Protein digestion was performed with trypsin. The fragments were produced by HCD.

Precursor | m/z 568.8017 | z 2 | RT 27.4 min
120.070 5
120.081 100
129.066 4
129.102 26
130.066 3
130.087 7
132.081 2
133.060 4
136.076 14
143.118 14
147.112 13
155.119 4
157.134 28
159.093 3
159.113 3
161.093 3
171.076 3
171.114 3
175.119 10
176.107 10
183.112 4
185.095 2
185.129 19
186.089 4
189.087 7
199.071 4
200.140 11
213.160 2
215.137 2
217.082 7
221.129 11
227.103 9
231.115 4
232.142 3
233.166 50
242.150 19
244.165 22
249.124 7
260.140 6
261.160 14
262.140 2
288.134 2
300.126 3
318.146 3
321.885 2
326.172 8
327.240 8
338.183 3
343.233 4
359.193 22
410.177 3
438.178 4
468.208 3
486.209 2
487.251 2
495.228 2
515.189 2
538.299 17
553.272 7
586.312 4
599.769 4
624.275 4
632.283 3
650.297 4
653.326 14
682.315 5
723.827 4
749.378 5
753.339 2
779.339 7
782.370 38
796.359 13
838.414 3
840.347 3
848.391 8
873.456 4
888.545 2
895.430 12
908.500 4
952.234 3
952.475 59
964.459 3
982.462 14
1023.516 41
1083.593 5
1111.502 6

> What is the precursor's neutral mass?
Applying (m/z − 1.00728) × 2 yields 1135.589 Da.

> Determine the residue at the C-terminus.
Arginine [R].

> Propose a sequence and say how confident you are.
IAGIEDSLYR
Reliability: confident
Runners-up: none in contention

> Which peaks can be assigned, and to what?
y1 (175.119); y2 (338.183); y4 (538.299); y5 (653.326); y6 (782.370); y8 (952.475); y9 (1023.516); b2 (185.129); b3 (242.150); a2 (157.134); imm Y (136.076)

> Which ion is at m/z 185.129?
The identity of the m/z 185.129 peak is b2: the first 2 residues (IA), charge 1+.